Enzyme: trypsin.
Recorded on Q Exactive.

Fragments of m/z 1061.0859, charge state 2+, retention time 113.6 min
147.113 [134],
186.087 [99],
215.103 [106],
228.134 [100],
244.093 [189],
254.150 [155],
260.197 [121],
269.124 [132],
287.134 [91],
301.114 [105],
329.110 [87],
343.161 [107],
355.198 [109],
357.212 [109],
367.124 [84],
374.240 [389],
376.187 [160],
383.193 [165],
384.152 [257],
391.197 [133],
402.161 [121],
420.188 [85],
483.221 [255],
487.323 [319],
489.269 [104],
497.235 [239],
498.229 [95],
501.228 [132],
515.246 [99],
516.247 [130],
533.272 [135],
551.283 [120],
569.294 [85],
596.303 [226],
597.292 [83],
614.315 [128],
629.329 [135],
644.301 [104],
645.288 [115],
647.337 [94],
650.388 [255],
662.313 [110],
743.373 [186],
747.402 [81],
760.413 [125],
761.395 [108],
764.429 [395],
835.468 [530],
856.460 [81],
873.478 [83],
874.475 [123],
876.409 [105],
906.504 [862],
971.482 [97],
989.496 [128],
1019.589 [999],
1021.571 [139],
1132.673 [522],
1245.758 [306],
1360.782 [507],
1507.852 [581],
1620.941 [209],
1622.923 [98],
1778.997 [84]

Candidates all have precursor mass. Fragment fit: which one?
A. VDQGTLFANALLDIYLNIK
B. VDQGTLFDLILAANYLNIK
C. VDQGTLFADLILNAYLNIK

B

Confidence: 99%
Matched peaks: {"y1": 147.11, "y2": 260.20, "y3": 374.24, "y4": 487.32, "y5": 650.39, "y6": 764.43, "y7": 835.47, "y8": 906.50, "y9": 1019.59, "y10": 1132.67, "y11": 1245.76, "y12": 1360.78, "y13": 1507.85, "y14": 1620.94, "y16": 1779.00, "b2": 215.10, "b3": 343.16, "b5": 501.23, "b6": 614.32, "b8": 876.41, "b9": 989.50, "y3-NH3": 357.21, "y6-NH3": 747.40, "b5-H2O": 483.22, "b6-H2O": 596.30, "b6-NH3": 597.29, "b7-H2O": 743.37, "b9-H2O": 971.48, "internal-QG": 186.09, "internal-LN": 228.13, "internal-DQ": 244.09, "internal-QGT-H2O": 269.12, "internal-QGT": 287.13, "internal-DQG": 301.11, "internal-LFD": 376.19, "internal-NYL": 391.20, "internal-DQGT": 402.16, "internal-AANY": 420.19, "internal-LFDL": 489.27}